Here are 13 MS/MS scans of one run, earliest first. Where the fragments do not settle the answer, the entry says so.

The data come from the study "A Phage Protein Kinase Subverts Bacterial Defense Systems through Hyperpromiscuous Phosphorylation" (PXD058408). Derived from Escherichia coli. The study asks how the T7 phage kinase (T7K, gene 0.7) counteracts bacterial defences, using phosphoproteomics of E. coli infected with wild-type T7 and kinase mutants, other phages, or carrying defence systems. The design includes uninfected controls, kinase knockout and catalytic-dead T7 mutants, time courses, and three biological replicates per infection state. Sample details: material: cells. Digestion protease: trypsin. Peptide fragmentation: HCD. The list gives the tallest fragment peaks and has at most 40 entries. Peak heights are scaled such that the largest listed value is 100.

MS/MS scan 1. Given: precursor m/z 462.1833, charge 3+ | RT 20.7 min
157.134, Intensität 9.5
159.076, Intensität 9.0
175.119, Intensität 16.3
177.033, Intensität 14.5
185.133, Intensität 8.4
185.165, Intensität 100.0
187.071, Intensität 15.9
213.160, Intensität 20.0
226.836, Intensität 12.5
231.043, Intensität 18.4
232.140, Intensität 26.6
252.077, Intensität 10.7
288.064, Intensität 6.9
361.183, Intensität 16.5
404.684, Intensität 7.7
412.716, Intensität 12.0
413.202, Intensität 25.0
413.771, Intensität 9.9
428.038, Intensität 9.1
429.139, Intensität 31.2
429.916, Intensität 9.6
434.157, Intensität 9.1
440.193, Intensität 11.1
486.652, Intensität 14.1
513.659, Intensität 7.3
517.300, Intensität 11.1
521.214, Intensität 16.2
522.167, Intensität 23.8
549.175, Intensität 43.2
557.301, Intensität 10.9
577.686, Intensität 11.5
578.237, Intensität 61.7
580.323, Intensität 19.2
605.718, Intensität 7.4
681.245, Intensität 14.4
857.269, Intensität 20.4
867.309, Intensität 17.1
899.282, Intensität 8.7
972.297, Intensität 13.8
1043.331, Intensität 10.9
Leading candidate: not identified
Measured neutral mass: 1383.528 Da

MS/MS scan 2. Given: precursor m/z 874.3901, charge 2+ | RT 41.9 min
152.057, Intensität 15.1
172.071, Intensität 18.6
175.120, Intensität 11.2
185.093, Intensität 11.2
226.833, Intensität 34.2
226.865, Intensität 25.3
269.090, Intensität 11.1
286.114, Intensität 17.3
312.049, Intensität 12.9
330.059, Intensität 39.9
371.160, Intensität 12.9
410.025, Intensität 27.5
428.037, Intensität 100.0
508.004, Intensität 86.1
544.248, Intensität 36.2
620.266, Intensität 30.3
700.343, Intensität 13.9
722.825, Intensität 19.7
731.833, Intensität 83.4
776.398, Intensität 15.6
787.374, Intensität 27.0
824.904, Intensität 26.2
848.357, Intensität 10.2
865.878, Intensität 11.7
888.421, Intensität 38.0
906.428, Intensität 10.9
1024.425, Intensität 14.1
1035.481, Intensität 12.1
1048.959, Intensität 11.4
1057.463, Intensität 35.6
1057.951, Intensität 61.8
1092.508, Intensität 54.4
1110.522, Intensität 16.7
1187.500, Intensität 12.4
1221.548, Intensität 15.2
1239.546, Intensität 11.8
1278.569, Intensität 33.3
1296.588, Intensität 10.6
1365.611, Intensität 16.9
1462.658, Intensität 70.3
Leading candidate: NGNPSGEGFTSGVTN(-17.03)NGR
Estimated confidence: very weak
Lower-ranked matches: NGNPSGEGFTSGVTNN(-17.03)GR (very weak)
Measured neutral mass: 1746.766 Da
Fragment matches (first sequence):
172.071	b2
175.120	y1
185.093	PS internal
269.090	b3-NH3
286.114	b3
544.248	y5
700.343	y7
722.825	y15-H2O^2
731.833	y15^2
787.374	y8
865.878	parent-NH3^2
888.421	y9
1035.481	y10
1092.508	y11
1187.500	b13-NH3
1221.548	y12
1278.569	y13
1365.611	y14
1462.658	y15

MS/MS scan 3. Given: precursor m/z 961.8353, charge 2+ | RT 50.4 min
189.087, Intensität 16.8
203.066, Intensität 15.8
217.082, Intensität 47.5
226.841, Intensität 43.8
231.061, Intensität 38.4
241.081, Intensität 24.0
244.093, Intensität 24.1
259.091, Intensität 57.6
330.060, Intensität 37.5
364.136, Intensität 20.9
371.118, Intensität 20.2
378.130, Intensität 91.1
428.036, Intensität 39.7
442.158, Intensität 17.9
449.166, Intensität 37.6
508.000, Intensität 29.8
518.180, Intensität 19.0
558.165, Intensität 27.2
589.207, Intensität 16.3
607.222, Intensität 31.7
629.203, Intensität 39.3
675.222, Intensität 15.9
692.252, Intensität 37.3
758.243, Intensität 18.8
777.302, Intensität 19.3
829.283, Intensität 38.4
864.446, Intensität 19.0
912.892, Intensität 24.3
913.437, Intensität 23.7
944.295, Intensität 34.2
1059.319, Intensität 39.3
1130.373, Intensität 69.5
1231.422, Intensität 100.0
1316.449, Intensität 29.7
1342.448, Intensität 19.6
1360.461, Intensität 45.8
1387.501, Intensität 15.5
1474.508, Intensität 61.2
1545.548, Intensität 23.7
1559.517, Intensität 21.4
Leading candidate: unassigned
Measured neutral mass: 1921.656 Da

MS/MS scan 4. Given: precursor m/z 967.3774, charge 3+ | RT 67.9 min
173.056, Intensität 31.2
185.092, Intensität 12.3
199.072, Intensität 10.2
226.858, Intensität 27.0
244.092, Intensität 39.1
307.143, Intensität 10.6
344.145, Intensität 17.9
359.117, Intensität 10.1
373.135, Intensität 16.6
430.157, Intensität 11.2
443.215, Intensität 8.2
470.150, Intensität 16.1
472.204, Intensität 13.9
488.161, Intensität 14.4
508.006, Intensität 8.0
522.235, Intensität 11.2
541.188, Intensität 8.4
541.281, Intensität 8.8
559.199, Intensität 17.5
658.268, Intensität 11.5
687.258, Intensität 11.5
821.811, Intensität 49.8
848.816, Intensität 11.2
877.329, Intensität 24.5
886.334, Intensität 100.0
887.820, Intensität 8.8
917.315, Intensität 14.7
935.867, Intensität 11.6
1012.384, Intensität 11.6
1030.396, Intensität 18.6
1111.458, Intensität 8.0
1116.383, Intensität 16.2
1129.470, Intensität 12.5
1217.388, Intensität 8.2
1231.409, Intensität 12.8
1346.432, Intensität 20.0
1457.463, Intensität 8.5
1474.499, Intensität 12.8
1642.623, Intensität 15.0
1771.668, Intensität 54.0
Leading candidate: DGAEDAQDDLVPSIQDDGC(+305.07)ESGAC(+57.02)K
Estimated confidence: strong
Lower-ranked matches: none
Elemental formula: C111H174N32O53S3
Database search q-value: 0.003
Protein match: Ribonucleoside-diphosphate reductase 1 subunit alpha (nrdA, P00452)
Measured neutral mass: 2899.110 Da
Fragment matches:
173.056	b2
185.092	PS internal
244.092	b3
307.143	y2
344.145	DDL internal
373.135	b4
430.157	DAQD internal
443.215	DDLV internal
470.150	b5-H2O
472.204	QDDL internal
488.161	b5
522.235	y5
541.188	b6-H2O
559.199	b6
687.258	b7
877.329	y14-H2O^2
886.334	y14^2
917.315	b9
935.867	y15^2
1012.384	b10-H2O
1030.396	b10
1111.458	b11-H2O
1116.383	y8
1129.470	b11
1231.409	y9
1346.432	y10
1457.463	y11-NH3
1474.499	y11
1771.668	y14

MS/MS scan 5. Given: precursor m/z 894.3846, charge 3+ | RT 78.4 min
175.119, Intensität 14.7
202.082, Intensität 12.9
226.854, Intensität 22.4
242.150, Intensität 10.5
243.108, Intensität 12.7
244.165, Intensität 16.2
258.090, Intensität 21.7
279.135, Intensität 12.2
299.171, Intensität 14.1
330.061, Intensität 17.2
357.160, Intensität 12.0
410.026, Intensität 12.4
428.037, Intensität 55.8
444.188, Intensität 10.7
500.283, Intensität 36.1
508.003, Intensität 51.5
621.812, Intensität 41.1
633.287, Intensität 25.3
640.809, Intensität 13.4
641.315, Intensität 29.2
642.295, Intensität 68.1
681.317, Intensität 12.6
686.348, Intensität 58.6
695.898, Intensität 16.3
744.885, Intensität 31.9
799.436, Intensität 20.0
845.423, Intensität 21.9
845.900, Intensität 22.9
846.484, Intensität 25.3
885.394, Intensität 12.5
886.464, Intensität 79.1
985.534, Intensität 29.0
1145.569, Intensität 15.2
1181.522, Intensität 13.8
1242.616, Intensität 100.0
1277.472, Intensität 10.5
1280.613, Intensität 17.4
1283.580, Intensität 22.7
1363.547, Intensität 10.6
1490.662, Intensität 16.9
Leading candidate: SNQNTC(+305.07)INQMPC(+57.02)VSLGEPVER
Estimated confidence: moderate
Lower-ranked matches: none
Measured neutral mass: 2680.132 Da
Fragment matches:
175.119	y1
202.082	b2
357.160	QMP internal
444.188	b4
500.283	y4
621.812	y11^2
686.348	y6
799.436	y7
886.464	y8
985.534	y9
1145.569	y10
1242.616	y11

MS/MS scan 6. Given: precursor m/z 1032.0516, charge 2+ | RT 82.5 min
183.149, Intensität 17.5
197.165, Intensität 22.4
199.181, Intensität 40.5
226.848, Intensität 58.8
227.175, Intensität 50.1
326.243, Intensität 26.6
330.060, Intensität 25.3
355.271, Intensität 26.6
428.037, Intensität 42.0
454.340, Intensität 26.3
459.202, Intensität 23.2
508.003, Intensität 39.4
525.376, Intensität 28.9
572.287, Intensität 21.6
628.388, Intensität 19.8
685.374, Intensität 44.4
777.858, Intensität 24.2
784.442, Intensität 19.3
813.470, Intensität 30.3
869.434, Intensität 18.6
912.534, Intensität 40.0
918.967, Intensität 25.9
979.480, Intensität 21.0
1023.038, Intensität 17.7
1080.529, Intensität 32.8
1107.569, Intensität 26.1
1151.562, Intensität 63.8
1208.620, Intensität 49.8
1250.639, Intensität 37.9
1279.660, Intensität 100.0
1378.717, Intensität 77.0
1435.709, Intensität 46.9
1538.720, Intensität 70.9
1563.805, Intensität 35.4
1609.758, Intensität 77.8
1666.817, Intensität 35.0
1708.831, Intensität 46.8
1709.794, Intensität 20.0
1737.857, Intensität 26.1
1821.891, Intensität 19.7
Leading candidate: KIIVACGGAVATSTMAAEEIK
Estimated confidence: strong
Lower-ranked matches: none
Elemental formula: C88H155N23O29S2
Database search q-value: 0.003
Protein match: PTS system galactitol-specific EIIB component (gatB, P0A436)
Measured neutral mass: 2062.089 Da
Fragment matches:
199.181	II-CO internal
227.175	II internal
326.243	IIV internal
355.271	b3
454.340	b4
525.376	b5
572.287	y5-NH3
628.388	b6
813.470	b9
912.534	b10
979.480	y9
1023.038	parent-H2O^2
1080.529	y10
1151.562	y11
1250.639	y12
1435.709	y15
1538.720	y16
1609.758	y17
1708.831	y18

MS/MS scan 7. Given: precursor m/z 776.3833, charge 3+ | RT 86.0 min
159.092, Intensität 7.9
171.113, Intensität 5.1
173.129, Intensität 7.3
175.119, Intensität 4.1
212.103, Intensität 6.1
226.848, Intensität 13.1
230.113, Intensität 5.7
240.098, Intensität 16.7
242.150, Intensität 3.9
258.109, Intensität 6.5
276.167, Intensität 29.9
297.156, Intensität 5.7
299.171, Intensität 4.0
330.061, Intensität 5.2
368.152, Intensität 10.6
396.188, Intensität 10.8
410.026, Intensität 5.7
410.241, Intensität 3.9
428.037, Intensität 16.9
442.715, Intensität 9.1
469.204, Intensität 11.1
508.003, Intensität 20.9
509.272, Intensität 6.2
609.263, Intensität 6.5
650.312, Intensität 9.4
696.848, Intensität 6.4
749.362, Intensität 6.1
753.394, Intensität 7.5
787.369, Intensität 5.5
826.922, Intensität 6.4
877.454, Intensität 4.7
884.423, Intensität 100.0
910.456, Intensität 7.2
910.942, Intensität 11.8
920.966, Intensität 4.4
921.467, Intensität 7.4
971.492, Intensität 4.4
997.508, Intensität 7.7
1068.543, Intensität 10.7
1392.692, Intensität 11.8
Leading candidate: EQQTSTFLGN(-17.03)GIAIPHGTTDTR
Estimated confidence: moderate
Lower-ranked matches: none
Measured neutral mass: 2326.128 Da
Fragment matches:
171.113	LG internal
175.119	y1
230.113	a2
240.098	b2-H2O
242.150	GIA internal
258.109	b2
276.167	y2
442.715	y8^2
469.204	b4-H2O
609.263	PHGTTD internal
650.312	y6
696.848	y14^2
753.394	y15^2
787.369	y7
826.922	y16^2
877.454	y17^2
884.423	y8
920.966	y18^2
921.467	y18^2 isotope
971.492	y19^2
997.508	y9
1068.543	y10
1392.692	y14

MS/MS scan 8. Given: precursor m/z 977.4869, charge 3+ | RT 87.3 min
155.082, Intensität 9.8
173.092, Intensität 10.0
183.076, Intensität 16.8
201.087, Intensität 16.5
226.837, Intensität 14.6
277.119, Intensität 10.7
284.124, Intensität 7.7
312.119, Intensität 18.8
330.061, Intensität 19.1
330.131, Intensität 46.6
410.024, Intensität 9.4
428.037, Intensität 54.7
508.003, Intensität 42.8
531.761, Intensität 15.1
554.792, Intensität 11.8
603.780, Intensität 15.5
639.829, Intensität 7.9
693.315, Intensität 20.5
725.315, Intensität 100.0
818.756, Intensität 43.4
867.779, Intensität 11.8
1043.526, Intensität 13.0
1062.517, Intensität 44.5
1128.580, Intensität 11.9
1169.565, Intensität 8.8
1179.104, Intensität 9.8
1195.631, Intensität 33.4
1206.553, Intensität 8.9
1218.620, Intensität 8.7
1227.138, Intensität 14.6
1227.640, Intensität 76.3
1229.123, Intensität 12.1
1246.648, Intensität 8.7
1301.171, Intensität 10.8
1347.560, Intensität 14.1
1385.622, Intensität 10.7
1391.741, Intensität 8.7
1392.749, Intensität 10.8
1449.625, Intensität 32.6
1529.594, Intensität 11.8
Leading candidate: EAEFPTGIM(+15.99)LEQ(+0.98)HAIAIPHC(+57.02)EAIHAK
Estimated confidence: moderate
Lower-ranked matches: EAEFPTGIM(+15.99)LEQHAIAIPHC(+57.02)EAIHAK via the M+1 peak (very weak)
Measured neutral mass: 2929.439 Da
Fragment matches (first sequence):
173.092	a2
183.076	b2-H2O
201.087	b2
312.119	b3-H2O
330.131	b3
531.761	y9^2
867.779	y23^3
1043.526	y18^2
1062.517	y9
1128.580	y20^2
1179.104	y21^2
1195.631	y22-CH4SO^2
1218.620	y22-H2O^2
1227.640	y22^2
1246.648	y11
1301.171	y23^2

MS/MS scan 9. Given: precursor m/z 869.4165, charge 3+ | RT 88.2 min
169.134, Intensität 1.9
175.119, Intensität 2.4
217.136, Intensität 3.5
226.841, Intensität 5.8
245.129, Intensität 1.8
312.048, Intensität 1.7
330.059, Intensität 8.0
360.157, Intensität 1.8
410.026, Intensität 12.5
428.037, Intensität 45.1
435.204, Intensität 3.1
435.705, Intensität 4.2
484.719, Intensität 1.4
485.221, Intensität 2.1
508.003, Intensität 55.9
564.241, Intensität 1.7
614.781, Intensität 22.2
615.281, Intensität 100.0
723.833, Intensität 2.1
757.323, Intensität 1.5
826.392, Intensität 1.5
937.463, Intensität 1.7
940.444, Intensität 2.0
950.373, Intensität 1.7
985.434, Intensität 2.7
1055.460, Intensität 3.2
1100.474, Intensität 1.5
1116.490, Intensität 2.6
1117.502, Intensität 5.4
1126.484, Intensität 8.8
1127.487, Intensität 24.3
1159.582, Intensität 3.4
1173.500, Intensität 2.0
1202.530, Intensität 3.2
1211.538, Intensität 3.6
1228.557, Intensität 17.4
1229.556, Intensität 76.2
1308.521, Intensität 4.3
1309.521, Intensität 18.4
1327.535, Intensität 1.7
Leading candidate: KPLKPYEGDMPFFDNGDGTTTFK via the M+1 peak
Estimated confidence: weak
Lower-ranked matches: none
Measured neutral mass: 2605.228 Da (M+1 peak)
Fragment matches:
723.833	y13^2
826.392	y8
940.444	y9
1055.460	y10
1159.582	b10
1202.530	y11

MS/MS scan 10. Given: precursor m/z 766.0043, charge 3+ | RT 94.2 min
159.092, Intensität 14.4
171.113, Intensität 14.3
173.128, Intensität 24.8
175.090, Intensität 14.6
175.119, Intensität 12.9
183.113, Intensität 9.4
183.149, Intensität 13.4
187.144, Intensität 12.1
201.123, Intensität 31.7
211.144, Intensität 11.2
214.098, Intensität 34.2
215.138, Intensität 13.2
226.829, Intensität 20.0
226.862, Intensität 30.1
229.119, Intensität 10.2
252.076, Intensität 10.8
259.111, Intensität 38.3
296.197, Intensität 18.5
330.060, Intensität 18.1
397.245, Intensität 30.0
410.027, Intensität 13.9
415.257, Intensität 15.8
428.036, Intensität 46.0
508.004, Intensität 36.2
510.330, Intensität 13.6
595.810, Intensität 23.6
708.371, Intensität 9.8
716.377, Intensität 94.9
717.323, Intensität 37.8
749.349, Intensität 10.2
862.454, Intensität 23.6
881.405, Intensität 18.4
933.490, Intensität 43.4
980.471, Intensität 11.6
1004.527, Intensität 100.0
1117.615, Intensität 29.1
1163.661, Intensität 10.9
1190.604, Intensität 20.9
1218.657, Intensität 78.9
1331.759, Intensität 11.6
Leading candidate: ADDNQDC(+57.02)C(+57.02)M(+15.99)VRGSRPRWR via the M+1 peak
Estimated confidence: very weak
Lower-ranked matches: AMSNMTYNNVFDHAYEM(+15.99)LK via the M+1 peak (very weak); AMSNM(+15.99)TYNNVFDHAYEMLK via the M+1 peak (very weak)
Measured neutral mass: 2294.991 Da (M+1 peak)
Fragment matches (first sequence):
159.092	imm W
175.119	y1

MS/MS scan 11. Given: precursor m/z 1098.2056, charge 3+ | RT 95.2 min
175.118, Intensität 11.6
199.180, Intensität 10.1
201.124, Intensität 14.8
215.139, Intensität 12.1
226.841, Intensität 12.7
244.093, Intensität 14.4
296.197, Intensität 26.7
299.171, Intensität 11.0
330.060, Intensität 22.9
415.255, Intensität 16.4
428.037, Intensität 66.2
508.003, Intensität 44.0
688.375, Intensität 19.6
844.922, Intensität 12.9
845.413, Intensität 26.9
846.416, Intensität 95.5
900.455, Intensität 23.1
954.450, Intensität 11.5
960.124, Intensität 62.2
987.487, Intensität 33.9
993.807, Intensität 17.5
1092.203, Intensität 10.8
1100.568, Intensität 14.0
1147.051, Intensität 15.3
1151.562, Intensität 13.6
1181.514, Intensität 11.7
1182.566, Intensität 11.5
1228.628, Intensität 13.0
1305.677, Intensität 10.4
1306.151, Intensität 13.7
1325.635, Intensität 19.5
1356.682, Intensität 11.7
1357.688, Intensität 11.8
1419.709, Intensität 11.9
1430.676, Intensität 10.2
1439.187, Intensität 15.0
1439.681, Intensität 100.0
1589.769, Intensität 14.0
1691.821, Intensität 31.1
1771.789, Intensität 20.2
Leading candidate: LSLTPMGTQAHEWFQ(+0.98)AHQQISPDLANSQR
Estimated confidence: weak
Lower-ranked matches: LSLTPMGTQAHEWFQAHQ(+0.98)QISPDLANSQR (very weak); LSLTPMGTQAHEWFQAHQQISPDLANSQR via the M+1 peak (very weak)
Protein match: Nicotinate phosphoribosyltransferase (pncB, Q8XDE8)
Measured neutral mass: 3291.595 Da
Fragment matches (first sequence):
175.118	y1
201.124	b2
296.197	b3-H2O
299.171	LAN internal
415.255	b4
688.375	y6
900.455	y8
987.487	y9
1092.203	parent-H2O^3
1100.568	y10
1147.051	y19^2
1182.566	y20^2
1228.628	y11
1325.635	y23^2
1356.682	y12
1357.688	y12 isotope
1430.676	y25-H2O^2
1439.681	y25^2

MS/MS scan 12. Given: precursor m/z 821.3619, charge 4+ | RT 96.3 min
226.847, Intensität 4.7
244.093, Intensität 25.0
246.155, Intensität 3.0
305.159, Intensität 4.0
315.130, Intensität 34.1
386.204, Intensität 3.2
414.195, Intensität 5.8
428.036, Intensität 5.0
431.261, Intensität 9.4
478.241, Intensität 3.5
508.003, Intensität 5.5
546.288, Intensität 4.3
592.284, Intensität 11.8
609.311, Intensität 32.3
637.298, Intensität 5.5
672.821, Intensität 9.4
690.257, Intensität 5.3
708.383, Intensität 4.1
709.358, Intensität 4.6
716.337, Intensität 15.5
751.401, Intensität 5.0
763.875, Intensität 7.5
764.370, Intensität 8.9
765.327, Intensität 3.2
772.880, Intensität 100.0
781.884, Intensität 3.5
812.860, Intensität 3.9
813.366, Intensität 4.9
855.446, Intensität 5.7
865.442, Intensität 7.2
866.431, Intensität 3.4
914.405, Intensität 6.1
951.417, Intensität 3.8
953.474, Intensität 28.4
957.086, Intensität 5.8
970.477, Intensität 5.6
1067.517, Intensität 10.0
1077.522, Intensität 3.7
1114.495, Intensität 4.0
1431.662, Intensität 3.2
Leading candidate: DQAVPPTINLDNPDEGC(+305.07)DLDFVPHEAR
Estimated confidence: very weak
Lower-ranked matches: none
Measured neutral mass: 3281.418 Da
Fragment matches:
244.093	b2
246.155	y2
305.159	y5^2
315.130	b3
386.204	a4
414.195	b4
592.284	y5-NH3
609.311	y5
708.383	y6
709.358	b7
855.446	y7
957.086	y23^3
970.477	y8

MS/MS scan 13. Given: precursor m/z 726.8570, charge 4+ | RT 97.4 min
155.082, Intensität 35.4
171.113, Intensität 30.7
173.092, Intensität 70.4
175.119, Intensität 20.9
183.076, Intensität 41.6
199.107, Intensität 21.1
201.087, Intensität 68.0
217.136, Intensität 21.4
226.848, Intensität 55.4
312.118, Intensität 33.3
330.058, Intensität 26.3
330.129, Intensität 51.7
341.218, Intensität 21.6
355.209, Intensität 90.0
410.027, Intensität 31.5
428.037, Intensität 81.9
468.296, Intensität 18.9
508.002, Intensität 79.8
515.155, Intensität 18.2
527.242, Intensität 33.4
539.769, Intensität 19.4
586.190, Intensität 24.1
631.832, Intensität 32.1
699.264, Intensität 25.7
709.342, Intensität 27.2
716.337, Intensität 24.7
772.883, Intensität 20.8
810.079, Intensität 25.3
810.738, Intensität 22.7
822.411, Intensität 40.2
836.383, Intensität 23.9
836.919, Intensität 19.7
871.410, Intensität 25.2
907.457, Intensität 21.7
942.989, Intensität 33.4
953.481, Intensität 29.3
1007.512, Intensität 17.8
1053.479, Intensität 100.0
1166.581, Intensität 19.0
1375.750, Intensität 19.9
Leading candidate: EAEFPTGIMLEQHAIAIPHC(+47.98)EAIHAK
Estimated confidence: very weak
Lower-ranked matches: none
Measured neutral mass: 2903.399 Da
Fragment matches:
173.092	a2
183.076	b2-H2O
201.087	b2
312.118	b3-H2O
330.129	b3
355.209	y3
468.296	y4
515.155	PHC(+47.98)E internal
527.242	y9^2
586.190	PHC(+47.98)EA internal
810.079	y22^3
1053.479	y9